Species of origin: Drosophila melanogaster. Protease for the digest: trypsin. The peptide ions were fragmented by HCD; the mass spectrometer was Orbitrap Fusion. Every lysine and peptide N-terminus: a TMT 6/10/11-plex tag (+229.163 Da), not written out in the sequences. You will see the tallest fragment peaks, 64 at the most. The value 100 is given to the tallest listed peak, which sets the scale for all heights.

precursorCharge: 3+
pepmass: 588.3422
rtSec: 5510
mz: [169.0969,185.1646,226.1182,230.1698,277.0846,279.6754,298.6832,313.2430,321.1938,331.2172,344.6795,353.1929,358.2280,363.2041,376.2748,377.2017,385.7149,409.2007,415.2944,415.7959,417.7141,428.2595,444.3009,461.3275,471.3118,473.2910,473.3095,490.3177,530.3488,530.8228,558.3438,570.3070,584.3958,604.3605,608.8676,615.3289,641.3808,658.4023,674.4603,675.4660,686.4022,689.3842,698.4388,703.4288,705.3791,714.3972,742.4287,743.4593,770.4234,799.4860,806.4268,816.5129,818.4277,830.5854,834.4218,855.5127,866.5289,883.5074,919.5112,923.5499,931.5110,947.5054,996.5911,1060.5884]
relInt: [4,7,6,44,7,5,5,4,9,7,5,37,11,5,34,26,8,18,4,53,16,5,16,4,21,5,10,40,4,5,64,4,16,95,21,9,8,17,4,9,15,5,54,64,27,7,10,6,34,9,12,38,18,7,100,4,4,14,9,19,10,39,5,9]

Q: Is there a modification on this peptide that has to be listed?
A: Yes, the peptide is modified: oxidation on M4.

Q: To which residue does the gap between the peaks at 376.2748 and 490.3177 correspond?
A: Taking the difference yields 114.0429, in agreement with asparagine (N), residue mass 114.0429.

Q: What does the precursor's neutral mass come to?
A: Neutral mass: 1762.005 Da; formula: (m/z − 1.00728) × 3.

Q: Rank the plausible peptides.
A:
* TLNM[Oxidation]EIIVNNK (confident, 99%)

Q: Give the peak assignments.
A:
whole tag 230.1698
internal M[Oxidation]E 277.0846
b1 331.2172
y1 376.2748
b2 444.3009
y2-NH3 473.2910
y2 490.3177
a3 530.3488
b3 558.3438
y3 604.3605
b4-CH4SO 641.3808
y4-NH3 686.4022
y4 703.4288
b4 705.3791
b5-CH4SO 770.4234
y5-NH3 799.4860
a5 806.4268
y5 816.5129
b5 834.4218
b6-CH4SO 883.5074
a6 919.5112
b6 947.5054
b7-CH4SO 996.5911
b7 1060.5884

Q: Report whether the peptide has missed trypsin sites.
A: No, none.